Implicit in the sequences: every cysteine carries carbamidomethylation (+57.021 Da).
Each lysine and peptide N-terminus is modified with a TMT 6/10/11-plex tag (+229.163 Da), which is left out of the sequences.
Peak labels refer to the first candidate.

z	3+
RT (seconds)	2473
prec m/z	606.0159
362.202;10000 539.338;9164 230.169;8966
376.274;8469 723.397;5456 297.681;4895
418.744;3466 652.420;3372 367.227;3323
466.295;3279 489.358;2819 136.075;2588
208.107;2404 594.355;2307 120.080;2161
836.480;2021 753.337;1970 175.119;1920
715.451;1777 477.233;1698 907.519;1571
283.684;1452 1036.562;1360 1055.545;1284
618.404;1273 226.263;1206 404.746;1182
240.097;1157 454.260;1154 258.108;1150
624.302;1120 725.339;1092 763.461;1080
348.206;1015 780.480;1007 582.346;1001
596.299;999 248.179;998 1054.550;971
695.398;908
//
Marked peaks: 376.274 is y1, 539.338 is y2, 652.420 is y3, 780.480 is y4, 367.227 is b1, 466.295 is b2, 594.355 is b3, 297.681 is b3 2+, 723.397 is b4, 362.202 is b4 2+, 836.480 is b5, 418.744 is b5 2+, 907.519 is b6, 454.260 is b6 2+, 1036.562 is b7, 695.398 is a4, 240.097 is int(QE-H2O), 258.108 is int(QE), 136.075 is imm(Y), 230.169 is tag ion
Putative peptide: HVQELAEQLYK, 99%
Theoretical neutral mass: 1815.0296 Da
Mass error: -2.1 ppm
Bonds covered: 10 of 10
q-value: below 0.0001
Taxon: Homo sapiens

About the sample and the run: The sample was taken from Homo sapiens. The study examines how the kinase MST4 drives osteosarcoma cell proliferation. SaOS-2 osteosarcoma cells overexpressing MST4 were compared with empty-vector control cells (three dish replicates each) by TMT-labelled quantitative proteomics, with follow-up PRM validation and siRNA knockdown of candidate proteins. Sample conditions: strain: SaOS-2; material: osteosarcoma cells; tmt mix: MST4 overexpression and empty vector control, three replicates each. Enzyme used for proteolysis: trypsin. The mass spectrometer used was Orbitrap Fusion, with HCD as the fragmentation method.